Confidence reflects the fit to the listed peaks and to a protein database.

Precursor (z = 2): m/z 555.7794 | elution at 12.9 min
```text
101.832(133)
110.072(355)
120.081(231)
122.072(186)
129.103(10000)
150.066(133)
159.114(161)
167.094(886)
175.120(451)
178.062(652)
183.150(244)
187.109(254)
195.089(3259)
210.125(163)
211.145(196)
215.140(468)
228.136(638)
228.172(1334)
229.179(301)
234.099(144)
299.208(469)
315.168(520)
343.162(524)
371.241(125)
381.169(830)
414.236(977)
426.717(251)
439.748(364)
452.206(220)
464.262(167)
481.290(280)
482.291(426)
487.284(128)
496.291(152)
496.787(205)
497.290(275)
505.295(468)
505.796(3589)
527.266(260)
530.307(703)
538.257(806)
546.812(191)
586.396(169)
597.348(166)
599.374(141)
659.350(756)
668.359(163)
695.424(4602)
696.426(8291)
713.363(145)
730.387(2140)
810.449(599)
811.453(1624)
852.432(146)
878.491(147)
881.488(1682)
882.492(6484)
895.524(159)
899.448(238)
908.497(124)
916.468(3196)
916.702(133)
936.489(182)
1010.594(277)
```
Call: GHWAEGAINR - 0.99
Chemical formula: C48H71N17O14 | Share of listed intensity explained: 21% | Bonds covered: 6 of 9 | Order not shown by the fragments: G6-N9
Peaks accounted for: [(110.072, "Imm-H"), (167.094, "a2"), (175.120, "y1"), (195.089, "b2"), (381.169, "b3"), (452.206, "b4"), (527.266, "y9++"), (530.307, "y5"), (659.350, "y6"), (713.363, "y7-NH3"), (730.387, "y7"), (899.448, "y8-NH3"), (916.468, "y8")]

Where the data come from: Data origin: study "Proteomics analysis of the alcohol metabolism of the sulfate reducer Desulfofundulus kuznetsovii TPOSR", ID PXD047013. The biological material was derived from Desulfofundulus sp. TPOSR. The proteins underwent trypsin digestion. The peptide ions were fragmented by HCD; the mass spectrometer was Orbitrap Exploris 480.